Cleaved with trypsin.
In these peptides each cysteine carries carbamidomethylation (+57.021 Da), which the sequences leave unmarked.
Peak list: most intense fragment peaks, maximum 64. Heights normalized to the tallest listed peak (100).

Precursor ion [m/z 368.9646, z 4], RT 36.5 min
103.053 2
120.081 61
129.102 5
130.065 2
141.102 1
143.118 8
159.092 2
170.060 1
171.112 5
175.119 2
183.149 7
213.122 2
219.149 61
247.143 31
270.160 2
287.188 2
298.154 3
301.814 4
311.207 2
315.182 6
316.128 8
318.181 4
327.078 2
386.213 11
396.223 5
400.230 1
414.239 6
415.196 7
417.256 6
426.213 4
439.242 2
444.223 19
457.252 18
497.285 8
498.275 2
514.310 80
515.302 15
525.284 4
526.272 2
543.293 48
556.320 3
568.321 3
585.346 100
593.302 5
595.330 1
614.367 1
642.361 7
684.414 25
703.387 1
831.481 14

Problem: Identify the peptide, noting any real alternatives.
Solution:
1) KWEVVFVAPNRK 99%

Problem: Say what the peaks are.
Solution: 585.346 -> y5, 514.310 -> y4, 219.149 -> int. VF-CO, 120.081 -> Imm-F, 543.293 -> b4, 247.143 -> int. VF, 684.414 -> y6, 444.223 -> b3, 831.481 -> y7, 386.213 -> b6-H2O²⁺, 497.285 -> y4-NH3, 316.128 -> int. WE, 143.118 -> int. VA-CO, 642.361 -> b5, 415.196 -> int. WEV, 417.256 -> y3, 315.182 -> b2, 171.112 -> int. VA, 129.102 -> y1-H2O, 525.284 -> b4-H2O, 426.213 -> b3-H2O, 318.181 -> int. FVA, 568.321 -> y5-NH3, 298.154 -> b2-NH3, 439.242 -> int. APNR, 287.188 -> a2, 159.092 -> Imm-W, 400.230 -> y3-NH3, 614.367 -> a5

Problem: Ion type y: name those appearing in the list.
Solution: y3, y4, y5, y6 and y7.

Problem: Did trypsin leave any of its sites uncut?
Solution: Uncut after K1 and R11; total 2.